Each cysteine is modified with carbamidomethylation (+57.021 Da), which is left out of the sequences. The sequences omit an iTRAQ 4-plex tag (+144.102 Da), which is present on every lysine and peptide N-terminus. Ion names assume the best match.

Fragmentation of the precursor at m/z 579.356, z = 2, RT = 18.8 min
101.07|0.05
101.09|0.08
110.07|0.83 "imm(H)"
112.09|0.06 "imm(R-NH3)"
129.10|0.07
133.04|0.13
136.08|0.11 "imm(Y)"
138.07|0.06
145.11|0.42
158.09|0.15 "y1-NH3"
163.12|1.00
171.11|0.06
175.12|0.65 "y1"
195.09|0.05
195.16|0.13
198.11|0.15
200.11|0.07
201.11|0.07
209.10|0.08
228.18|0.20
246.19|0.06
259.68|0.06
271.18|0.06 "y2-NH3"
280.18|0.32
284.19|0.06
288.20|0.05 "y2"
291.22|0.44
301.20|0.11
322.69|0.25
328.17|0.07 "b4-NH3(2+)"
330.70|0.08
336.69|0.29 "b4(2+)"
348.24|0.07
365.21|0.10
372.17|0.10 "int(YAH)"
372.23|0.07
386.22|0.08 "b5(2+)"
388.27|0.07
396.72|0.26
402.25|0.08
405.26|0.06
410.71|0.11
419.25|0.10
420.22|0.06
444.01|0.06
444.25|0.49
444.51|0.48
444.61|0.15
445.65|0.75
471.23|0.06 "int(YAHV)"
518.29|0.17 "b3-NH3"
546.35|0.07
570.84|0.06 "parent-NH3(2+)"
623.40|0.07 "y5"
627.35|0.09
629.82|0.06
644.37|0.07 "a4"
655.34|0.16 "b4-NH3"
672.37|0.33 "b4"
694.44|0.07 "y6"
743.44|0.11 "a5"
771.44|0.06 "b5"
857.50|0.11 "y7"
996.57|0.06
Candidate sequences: {"RYAHVVLR": "confident"}
Molecular formula: C50[13C]3H88N17[15N]O11 | Theoretical neutral mass: 1156.6951 Da | Explained intensity: 34% | Bonds covered: 7 of 7 | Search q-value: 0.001 | Protein: Small ribosomal subunit protein uS13 (RPS18, P62269) | Position in protein: 39-46 | Order taken from the database: none

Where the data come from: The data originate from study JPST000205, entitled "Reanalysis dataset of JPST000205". Derived from Homo sapiens. Quantitative proteomics comparing a metastatic clone of the colorectal cancer cell line HCT116 with its non-metastatic parent clone. Samples were iTRAQ 4-plex labelled (metastatic: 116/117. Experimental condition: strain: HCT116; material: cells; health: colorectal cancer; itraq mix: metastatic clone (116, 117) vs non-metastatic parent clone (114, 115). The proteins were cleaved with trypsin. Spectrometer: LTQ Orbitrap Velos.